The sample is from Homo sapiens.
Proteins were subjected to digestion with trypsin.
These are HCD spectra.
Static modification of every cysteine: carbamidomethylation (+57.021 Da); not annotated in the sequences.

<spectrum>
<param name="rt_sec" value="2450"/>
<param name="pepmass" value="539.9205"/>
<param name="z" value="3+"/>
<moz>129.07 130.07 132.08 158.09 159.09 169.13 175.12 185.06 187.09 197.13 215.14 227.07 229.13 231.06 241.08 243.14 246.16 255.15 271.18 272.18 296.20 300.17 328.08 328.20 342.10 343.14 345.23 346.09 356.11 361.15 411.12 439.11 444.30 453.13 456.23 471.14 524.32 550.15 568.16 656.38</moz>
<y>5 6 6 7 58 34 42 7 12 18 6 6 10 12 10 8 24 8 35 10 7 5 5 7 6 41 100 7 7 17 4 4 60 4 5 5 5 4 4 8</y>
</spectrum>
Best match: SSWLEEDDDPVVAR
P(correct): 0.99
Monoisotopic mass: 1616.7318 Da | Intensity explained: 84% | Bond coverage: 7 of 13 | Species: Homo sapiens | Neutral mass: 1616.740 Da
Assigned peaks: 158.09 y1-NH3 | 159.09 immonium W | 169.13 int. PV-CO | 175.12 y1 | 197.13 int. PV | 215.14 int. LE-CO | 229.13 y2-NH3 | 231.06 int. DD | 243.14 int. LE | 246.16 y2 | 271.18 y5^2 | 272.18 int. WL-CO | 296.20 int. PVV | 300.17 int. WL | 328.20 y3-NH3 | 343.14 b3-H2O | 345.23 y3 | 346.09 int. DDD | 361.15 b3 | 444.30 y4 | 456.23 b4-H2O | 524.32 y5-NH3 | 656.38 y6